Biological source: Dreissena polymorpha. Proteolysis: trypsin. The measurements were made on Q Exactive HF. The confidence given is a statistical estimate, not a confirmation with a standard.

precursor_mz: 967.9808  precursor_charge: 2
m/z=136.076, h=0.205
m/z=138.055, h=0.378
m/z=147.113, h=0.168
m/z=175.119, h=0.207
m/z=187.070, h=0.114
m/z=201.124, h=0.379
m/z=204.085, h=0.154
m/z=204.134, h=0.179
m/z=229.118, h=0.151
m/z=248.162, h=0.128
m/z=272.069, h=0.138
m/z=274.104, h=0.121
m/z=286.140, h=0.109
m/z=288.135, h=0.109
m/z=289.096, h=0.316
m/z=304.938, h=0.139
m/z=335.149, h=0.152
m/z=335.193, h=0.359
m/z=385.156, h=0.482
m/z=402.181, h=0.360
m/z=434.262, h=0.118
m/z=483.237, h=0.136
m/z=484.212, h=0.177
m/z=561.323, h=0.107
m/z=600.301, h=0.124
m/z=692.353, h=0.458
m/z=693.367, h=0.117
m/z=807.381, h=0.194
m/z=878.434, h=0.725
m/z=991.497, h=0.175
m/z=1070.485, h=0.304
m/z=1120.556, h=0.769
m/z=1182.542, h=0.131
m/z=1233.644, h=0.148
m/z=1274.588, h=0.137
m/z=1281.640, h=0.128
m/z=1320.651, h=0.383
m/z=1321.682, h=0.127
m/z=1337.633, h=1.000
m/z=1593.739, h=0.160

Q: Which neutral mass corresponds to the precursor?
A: Using (m/z − 1.00728) × 2, the mass is 1933.947 Da.

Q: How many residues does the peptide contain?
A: Residue count: 19.

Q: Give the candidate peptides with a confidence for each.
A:
#1 LDISGESIELADSGNVSTK: almost certain

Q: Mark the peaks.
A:
147.113 → y1
187.070 → internal GE
201.124 → a2
229.118 → b2
248.162 → y2
274.104 → internal SGE
335.193 → y3
434.262 → y4
692.353 → y7
807.381 → y8
878.434 → y9
991.497 → y10
1120.556 → y11
1233.644 → y12
1320.651 → y13
1593.739 → y16

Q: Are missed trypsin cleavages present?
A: No site was missed.